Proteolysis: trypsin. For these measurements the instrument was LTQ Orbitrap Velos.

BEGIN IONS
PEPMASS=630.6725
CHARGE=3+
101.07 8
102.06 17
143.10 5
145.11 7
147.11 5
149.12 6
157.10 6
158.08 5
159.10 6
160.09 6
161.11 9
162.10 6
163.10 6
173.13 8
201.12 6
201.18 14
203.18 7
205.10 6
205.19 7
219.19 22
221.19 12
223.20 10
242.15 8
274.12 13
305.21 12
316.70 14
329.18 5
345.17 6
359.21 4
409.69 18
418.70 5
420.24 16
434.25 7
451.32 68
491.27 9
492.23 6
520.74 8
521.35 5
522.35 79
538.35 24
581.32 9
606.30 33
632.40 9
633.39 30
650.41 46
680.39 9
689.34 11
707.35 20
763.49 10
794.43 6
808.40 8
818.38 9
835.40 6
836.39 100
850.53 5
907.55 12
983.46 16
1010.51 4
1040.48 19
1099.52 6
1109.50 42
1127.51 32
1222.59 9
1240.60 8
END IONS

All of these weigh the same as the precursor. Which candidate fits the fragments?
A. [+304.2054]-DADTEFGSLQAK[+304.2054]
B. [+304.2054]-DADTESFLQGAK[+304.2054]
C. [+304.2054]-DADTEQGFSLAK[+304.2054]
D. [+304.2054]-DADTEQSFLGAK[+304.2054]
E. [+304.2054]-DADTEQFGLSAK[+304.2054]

A ([+304.2054]-DADTEFGSLQAK[+304.2054]).

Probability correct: 99%
Annotation: 101.07 is Imm-Q, 102.06 is Imm-E, 173.13 is int(SL-CO), 201.12 is int(SL), 205.10 is int(FG), 242.15 is int(LQ), 305.21 is whole tag, 329.18 is int(SLQ), 420.24 is b(1), 451.32 is y(1), 491.27 is b(2), 522.35 is y(2), 606.30 is b(3), 632.40 is y(3)-H2O, 633.39 is y(3)-NH3, 650.41 is y(3), 689.34 is b(4)-H2O, 707.35 is b(4), 763.49 is y(4), 808.40 is a(5), 818.38 is b(5)-H2O, 836.39 is b(5), 850.53 is y(5), 907.55 is y(6), 983.46 is b(6), 1040.48 is b(7), 1099.52 is a(8), 1109.50 is b(8)-H2O, 1127.51 is b(8), 1222.59 is b(9)-H2O, 1240.60 is b(9)